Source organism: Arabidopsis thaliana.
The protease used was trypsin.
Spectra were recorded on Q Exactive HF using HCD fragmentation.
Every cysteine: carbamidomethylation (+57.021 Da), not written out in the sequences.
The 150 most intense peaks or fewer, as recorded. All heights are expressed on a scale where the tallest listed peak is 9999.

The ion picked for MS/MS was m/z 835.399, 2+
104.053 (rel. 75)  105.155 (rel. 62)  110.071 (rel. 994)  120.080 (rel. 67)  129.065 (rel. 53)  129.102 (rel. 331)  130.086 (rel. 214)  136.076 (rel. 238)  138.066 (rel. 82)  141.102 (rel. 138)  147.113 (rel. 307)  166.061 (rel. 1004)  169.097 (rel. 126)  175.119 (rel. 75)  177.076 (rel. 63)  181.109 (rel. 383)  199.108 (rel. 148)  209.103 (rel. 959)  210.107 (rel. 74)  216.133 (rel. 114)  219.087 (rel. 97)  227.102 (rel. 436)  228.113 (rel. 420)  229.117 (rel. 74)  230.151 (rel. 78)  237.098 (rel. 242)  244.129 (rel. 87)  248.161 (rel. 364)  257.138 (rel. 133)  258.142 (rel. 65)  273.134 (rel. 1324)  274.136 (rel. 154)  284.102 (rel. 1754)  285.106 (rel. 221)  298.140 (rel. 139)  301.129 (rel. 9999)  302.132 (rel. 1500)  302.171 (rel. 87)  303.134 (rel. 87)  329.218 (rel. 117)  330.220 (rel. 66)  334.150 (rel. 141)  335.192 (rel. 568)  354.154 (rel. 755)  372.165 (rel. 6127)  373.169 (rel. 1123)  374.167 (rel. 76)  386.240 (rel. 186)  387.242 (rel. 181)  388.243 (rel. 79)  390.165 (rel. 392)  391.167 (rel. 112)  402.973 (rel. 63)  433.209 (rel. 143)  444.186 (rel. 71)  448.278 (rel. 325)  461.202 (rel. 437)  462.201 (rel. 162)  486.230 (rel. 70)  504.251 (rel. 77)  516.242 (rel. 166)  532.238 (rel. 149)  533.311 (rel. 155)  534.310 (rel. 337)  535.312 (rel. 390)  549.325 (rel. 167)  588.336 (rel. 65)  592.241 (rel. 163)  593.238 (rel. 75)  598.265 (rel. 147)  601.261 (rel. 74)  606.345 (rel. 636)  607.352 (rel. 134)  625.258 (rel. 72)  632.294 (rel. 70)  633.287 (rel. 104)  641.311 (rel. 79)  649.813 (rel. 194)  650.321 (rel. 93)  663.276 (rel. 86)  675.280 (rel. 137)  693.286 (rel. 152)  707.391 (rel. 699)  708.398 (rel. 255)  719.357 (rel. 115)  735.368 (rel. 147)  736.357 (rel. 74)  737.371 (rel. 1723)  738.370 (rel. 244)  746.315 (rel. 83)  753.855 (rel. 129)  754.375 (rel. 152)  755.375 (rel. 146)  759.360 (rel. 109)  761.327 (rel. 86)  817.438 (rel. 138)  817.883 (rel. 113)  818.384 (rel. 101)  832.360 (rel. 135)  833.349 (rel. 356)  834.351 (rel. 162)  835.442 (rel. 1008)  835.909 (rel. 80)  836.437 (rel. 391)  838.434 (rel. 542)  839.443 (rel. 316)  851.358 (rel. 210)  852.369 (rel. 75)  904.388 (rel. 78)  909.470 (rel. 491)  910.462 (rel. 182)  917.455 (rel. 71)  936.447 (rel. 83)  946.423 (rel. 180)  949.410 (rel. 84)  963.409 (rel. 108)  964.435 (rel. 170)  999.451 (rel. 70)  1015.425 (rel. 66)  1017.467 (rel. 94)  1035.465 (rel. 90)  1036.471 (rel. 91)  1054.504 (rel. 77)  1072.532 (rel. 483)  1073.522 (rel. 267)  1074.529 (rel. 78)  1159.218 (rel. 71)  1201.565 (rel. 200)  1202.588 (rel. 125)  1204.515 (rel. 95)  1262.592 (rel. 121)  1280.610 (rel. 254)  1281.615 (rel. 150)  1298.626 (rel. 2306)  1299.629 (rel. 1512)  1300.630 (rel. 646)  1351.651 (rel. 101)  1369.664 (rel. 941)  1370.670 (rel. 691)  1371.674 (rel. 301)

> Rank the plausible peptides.
YHAPEYAMTGTLSTK
Reliability: high, 99%

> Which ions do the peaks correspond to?
Imm-M	104.05
Imm-H	110.07
y(1)-H2O	129.10
y(1)-NH3	130.09
Imm-Y	136.08
int(AP-CO)	141.10
y(1)	147.11
int(AP)	169.10
int(HA-CO)	181.11
int(PE-CO)	199.11
int(HA)	209.10
int(HA) isotope	210.11
int(PE)	227.10
y(2)-H2O	230.15
y(2)	248.16
a(2)	273.13
a(2) isotope	274.14
int(APE)	298.14
b(2)	301.13
b(2) isotope	302.13
int(TLS)	302.17
b(2) 2nd isotope	303.13
y(3)	335.19
b(3)-H2O	354.15
b(3)	372.17
b(3) isotope	373.17
int(PEY)	390.17
int(MTGT)	391.17
y(4)	448.28
int(APEY)	461.20
int(APEY) isotope	462.20
y(5)	549.33
y(6)-H2O	588.34
int(PEYAM)	592.24
b(5)	598.27
y(6)	606.35
y(6) isotope	607.35
y(12)-NH3 2+	641.31
y(12) 2+	649.81
y(12) 2+ isotope	650.32
int(PEYAMT)	693.29
y(7)	707.39
y(7) isotope	708.40
b(6)	761.33
b(7)	832.36
y(8)	838.43
y(8) isotope	839.44
y(9)	909.47
b(8)	963.41
y(10)	1072.53
y(11)	1201.57
b(11)-H2O	1204.52
y(12)-H2O	1280.61
y(12)-H2O isotope	1281.62
y(12)	1298.63
y(12) isotope	1299.63
y(12) 2nd isotope	1300.63
y(13)-H2O	1351.65
y(13)	1369.66
y(13) isotope	1370.67
y(13) 2nd isotope	1371.67

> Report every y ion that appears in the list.
y1, y2, y3, y4, y5, y6, y7, y8, y9, y10, y11, y12 and y13.

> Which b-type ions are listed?
b2, b3, b5, b6, b7 and b8.

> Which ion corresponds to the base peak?
The annotation at m/z 301.129 is b(2), which stands for the first 2 residues (YH), charge 1+.